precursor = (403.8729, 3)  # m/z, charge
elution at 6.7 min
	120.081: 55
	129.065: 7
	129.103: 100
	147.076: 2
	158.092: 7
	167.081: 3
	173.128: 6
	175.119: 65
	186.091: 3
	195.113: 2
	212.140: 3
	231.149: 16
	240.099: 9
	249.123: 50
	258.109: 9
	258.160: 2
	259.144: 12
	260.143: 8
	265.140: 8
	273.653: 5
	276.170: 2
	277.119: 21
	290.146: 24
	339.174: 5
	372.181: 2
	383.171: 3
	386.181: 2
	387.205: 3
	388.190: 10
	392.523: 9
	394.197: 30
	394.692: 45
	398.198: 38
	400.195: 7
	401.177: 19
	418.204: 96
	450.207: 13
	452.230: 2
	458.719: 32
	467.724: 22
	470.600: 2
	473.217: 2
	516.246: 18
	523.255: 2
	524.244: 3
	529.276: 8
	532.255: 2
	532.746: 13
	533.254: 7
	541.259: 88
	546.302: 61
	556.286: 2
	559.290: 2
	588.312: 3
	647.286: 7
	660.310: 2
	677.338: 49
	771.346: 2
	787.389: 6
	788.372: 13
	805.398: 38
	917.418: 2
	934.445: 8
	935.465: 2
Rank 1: KFEQMKQDR
Probability correct: 0.99
Modified residues: none
Elemental formula: C51H84N16O16S
Mass error: -0.3 ppm
Bonds covered: 8 of 8
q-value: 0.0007
Protein's organism: Mus musculus
Measured neutral mass: 1208.597 Da
Order not shown by the fragments: none
Peak labels:
imm. F	120.081
y1-NH3	158.092
y1	175.119
internal EQ-H2O	240.099
internal FE-CO	249.123
internal EQ	258.109
b2-H2O	258.160
b2-NH3	259.144
internal MK	260.143
y4-NH3^2	265.140
y4^2	273.653
b2	276.170
internal FE	277.119
y2	290.146
y5^2	339.174
b3-H2O	387.205
b3-NH3	388.190
y6-H2O^2	394.197
y6-NH3^2	394.692
prec-NH3^3	398.198
y3-H2O	400.195
y3-NH3	401.177
y3	418.204
y7-H2O^2	458.719
y7^2	467.724
b4-NH3	516.246
y4-NH3	529.276
y8-H2O^2	532.255
y8-NH3^2	532.746
y8^2	541.259
y4	546.302
b5-NH3	647.286
y5-NH3	660.310
y5	677.338
y6-H2O	787.389
y6-NH3	788.372
y6	805.398
y7-NH3	917.418
y7	934.445

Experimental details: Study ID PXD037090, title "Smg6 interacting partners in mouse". The sample is from Mus musculus. Sample details: material: testis lysate; treatment: control immunoprecipitation with rabbit IgG. Enzyme used for proteolysis: trypsin. Fragment spectra were generated by HCD and measured on LTQ Orbitrap Elite.